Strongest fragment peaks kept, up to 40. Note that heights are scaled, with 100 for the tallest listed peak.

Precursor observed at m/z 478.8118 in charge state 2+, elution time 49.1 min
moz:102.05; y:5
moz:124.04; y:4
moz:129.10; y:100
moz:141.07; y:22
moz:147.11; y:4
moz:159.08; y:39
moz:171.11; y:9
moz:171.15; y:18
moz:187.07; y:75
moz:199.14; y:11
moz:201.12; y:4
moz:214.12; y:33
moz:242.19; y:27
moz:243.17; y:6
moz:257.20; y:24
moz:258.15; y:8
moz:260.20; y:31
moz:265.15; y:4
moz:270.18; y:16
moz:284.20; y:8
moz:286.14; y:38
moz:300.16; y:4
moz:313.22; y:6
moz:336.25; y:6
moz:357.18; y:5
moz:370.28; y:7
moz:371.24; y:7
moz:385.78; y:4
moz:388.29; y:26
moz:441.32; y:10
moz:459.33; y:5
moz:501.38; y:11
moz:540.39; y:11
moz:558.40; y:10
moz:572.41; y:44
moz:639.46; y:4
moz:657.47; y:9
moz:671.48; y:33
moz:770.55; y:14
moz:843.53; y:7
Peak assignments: 260.20 -> y2, 388.29 -> y3, 501.38 -> y4, 572.41 -> y5, 671.48 -> y6, 336.25 -> y6++, 770.55 -> y7, 385.78 -> y7++, 187.07 -> b2, 286.14 -> b3, 242.19 -> y2-H2O, 243.17 -> y2-NH3, 370.28 -> y3-H2O, 159.08 -> a2, 258.15 -> a3, 171.11 -> int VA, 171.15 -> int VV-CO, 199.14 -> int VV, 257.20 -> int KK, 270.18 -> int VVA, 284.20 -> int VAL, 313.22 -> int ALK, 441.32 -> int ALKK, 102.05 -> imm. E
Candidates, best first:
* GEVVALKKI (75%)
* GEVVAIKKI (20%)
Leucine and isoleucine cannot be told apart here.
Precursor neutral mass: 955.609 Da

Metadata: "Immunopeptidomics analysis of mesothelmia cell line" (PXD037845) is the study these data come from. Taxon: Homo sapiens. The workflow contained no protease digestion step. Instrument used: Orbitrap Fusion.